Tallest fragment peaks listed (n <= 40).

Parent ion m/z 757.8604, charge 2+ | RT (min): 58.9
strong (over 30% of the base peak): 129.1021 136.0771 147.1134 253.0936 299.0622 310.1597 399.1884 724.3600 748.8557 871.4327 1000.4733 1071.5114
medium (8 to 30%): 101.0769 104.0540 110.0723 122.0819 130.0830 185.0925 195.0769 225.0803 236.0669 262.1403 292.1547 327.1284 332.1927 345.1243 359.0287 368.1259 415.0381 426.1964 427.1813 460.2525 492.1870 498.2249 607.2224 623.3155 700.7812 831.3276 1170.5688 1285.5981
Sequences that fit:
* QTDVAEFTYQGQK [very strong]
Modified residues: none; Monoisotopic mass: 1513.7049 Da; Backbone bonds with an ion: 10 of 12; Neutral mass: 1513.706 Da; Residues the ladder does not order: Q1-T2, G11-Q12
Labelled peaks:
y1: 147.1134
y3: 332.1927
y4: 460.2525
y5: 623.3155
y6: 724.3600
y7: 871.4327
y8: 1000.4733
y9: 1071.5114
y10: 1170.5688
y11: 1285.5981
y1-H2O: 129.1021
b3-H2O: 327.1284
b4-H2O: 426.1964
b4-NH3: 427.1813
b5-NH3: 498.2249
prec-H2O++: 748.8557
imm. Y: 136.0771

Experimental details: The sample analysed here came from Paramecium tetraurelia. Sample conditions: material: whole-cell extract; time: beginning of sexual cycle (meiosis); medium: WGP medium, then starved; extract: anti-FLAG immunoprecipitate. Enzyme used for proteolysis: trypsin. The experiment used Q Exactive as its mass spectrometer.